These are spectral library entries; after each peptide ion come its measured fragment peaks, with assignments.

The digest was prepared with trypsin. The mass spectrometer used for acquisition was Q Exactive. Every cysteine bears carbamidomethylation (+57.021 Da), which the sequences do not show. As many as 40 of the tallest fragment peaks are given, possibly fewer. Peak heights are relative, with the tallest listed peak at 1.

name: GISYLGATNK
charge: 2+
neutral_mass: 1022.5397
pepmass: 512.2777
Mz: [909.417,859.401,853.436,835.409,603.347,585.333,490.265,472.248,444.101,433.243,403.196,394.897,376.885,362.204,327.166,325.187,261.156,258.145,251.103,249.158,244.129,240.135,230.113,226.118,223.108,216.098,201.123,187.144,178.086,175.119,171.113,147.113,143.118,136.076,130.086,129.103,129.066,120.081,115.087,110.072]
rel_int: [0.03,0.02,0.05,0.02,0.19,0.02,0.28,0.02,0.03,0.03,0.02,0.02,0.02,0.19,0.03,0.02,0.18,0.04,0.14,0.03,0.06,0.10,0.04,0.09,0.34,0.03,0.03,0.07,0.02,0.07,0.27,0.11,1.00,0.35,0.06,0.29,0.04,0.06,0.02,0.03]
label: [null,null,"y8",null,"y6","y6-18","y5","y5-18",null,"y4","b4-18",null,null,"y3",null,null,"y2","b3","internal SY",null,"y2-17","b3-18","internal GAT",null,"internal SY-28","internal TN","internal IS",null,null,null,"b2","y1","a2","Y immonium","y1-17","y1-18","internal GA",null,null,null]
P(correct): 0.99

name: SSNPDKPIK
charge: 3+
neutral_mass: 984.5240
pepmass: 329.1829
Mz: [697.427,679.409,600.372,551.321,523.323,485.346,467.336,454.267,438.245,357.251,341.182,339.240,323.173,321.229,310.104,293.078,260.198,244.130,226.119,213.088,211.144,202.083,195.077,185.092,185.057,184.073,183.150,176.990,175.072,174.993,174.087,167.045,157.061,147.113,147.077,130.087,129.103,129.066,115.051,102.056]
rel_int: [1.00,0.15,0.27,0.11,0.18,0.32,0.08,0.05,0.06,0.85,0.25,0.14,0.10,0.05,0.10,0.12,0.18,0.11,0.12,0.21,0.20,0.20,0.09,0.09,0.14,0.05,0.48,0.08,0.14,0.16,0.08,0.13,0.38,0.60,0.40,0.54,0.92,0.23,0.30,0.37]
label: ["y6",null,"y5","internal PDKPI",null,"y4","y4-18","internal DKPI",null,"y3","internal PDK","y3-18",null,null,null,null,"y2","internal DK",null,"internal PD","internal PI","internal SN",null,"internal PD-28",null,"internal SN-18","internal PI-28",null,"b2",null,"internal SN-28",null,"b2-18","y1","a2","y1-17","y1-18",null,null,null]
P(correct): 0.99